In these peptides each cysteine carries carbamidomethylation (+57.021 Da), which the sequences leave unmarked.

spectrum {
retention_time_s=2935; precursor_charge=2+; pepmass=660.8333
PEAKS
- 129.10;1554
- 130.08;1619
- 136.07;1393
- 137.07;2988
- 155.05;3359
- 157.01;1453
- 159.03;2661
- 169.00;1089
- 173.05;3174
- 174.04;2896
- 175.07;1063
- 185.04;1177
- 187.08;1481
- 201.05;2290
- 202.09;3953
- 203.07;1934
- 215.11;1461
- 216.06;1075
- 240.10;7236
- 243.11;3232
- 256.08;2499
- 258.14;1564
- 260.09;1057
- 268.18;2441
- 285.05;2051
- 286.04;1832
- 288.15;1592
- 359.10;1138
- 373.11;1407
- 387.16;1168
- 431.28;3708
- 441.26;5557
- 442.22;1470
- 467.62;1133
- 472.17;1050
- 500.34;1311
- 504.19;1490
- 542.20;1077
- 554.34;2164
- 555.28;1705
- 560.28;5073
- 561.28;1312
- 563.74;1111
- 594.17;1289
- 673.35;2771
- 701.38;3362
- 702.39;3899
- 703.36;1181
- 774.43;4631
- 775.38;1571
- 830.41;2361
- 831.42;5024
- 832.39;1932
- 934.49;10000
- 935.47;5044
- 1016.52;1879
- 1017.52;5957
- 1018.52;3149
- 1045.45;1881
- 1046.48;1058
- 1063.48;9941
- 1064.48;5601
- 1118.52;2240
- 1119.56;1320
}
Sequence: GSIECTIEYLK[Label:13C(6)15N(2)]
Confidence: 99%
Mass error: -0.2 ppm; Bonds covered: 8 of 10; Organism: Saccharomyces cerevisiae; Neutral mass: 1319.652 Da; Order not shown by the fragments: G1-I3
Peak labels: 934.49 [y7], 1063.48 [y8], 240.10 [b3-H2O], 1064.48 [y8 13C], 560.28 [y4], 935.47 [y7 13C], 774.43 [y6], 431.28 [y3], 155.05 [y1], 137.07 [y1-H2O], 673.35 [y5], 268.18 [y2], 1045.45 [y8-H2O], 775.38 [y6 13C], 258.14 [b3], 136.07 [imm. Y], 561.28 [y4 13C], 387.16 [b4], 359.10 [a4]

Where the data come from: Material from Saccharomyces cerevisiae was analysed. Sample details: material: chromatin fraction. Proteolysis: trypsin. For these measurements the instrument was Orbitrap Fusion and fragmentation was done by HCD. Fragments were measured at unit resolution, so match them within 0.5 m/z.